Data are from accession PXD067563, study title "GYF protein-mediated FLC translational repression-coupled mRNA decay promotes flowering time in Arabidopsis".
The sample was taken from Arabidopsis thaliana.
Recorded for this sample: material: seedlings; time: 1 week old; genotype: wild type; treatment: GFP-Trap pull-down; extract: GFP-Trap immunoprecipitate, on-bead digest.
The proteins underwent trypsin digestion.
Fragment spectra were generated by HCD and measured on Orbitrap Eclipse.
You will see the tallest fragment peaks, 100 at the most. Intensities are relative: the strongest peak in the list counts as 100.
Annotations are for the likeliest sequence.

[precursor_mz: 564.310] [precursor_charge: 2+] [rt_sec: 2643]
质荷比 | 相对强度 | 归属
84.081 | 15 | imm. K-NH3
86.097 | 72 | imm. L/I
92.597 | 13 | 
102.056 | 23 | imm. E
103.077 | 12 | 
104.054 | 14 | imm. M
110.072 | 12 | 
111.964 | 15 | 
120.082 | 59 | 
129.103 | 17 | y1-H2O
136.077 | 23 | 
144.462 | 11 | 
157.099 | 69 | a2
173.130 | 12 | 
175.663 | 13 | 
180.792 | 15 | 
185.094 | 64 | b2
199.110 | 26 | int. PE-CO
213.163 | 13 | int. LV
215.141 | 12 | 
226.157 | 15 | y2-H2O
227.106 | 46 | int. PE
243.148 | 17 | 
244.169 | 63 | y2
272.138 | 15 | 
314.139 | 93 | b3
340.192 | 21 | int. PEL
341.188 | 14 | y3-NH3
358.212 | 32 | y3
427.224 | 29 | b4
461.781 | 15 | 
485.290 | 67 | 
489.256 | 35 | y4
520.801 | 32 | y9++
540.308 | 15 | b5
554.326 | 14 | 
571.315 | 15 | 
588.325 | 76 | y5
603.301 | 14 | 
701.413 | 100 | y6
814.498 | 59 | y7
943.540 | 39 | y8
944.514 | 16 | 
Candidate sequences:
1. SPELLVMNPK - confident, 99%
Formula: C50H86N12O15S
Theoretical neutral mass: 1126.6056 Da
Intensity explained: 73%
Cleavages seen: 8 of 9
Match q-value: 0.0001
Observed mass: 1126.605 Da